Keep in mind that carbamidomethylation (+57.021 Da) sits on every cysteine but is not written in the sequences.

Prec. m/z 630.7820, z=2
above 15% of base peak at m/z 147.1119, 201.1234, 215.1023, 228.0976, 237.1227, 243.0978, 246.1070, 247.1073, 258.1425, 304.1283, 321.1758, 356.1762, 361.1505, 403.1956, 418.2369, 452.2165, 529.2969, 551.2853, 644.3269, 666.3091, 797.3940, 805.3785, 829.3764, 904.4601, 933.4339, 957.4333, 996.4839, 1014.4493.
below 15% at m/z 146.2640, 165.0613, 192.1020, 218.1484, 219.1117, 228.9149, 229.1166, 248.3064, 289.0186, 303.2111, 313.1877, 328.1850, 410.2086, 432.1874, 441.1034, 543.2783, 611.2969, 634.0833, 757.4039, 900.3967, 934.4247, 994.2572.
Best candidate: [+27.9949]-AFGGAYDVMSSK (fairly high)
Modifications: formylation on the N-terminus | Monoisotopic mass: 1259.5492 Da | Precursor mass error: +0.2 ppm | Protein match: Propionyl-CoA carboxylase beta chain, mitochondrial (pccb-1, Q20676) | Residues: 430-441 | Protein's organism: Caenorhabditis elegans
Annotated peaks: b3 = 304.1283, b2 = 247.1073, b4 = 361.1505, y3 = 321.1758, y4 = 452.2165, y9 = 957.4333, y6 = 666.3091, y10 = 1014.4493, y1 = 147.1119, y7 = 829.3764, y5 = 551.2853, b5 = 432.1874, a2 = 219.1117

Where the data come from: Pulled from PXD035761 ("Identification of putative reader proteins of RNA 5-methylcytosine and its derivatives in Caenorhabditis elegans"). Organism of origin: Caenorhabditis elegans. Enzyme: trypsin. The instrument in this experiment was Q Exactive. Fragment m/z values are singly charged equivalents where a charge could be assigned, and as recorded otherwise.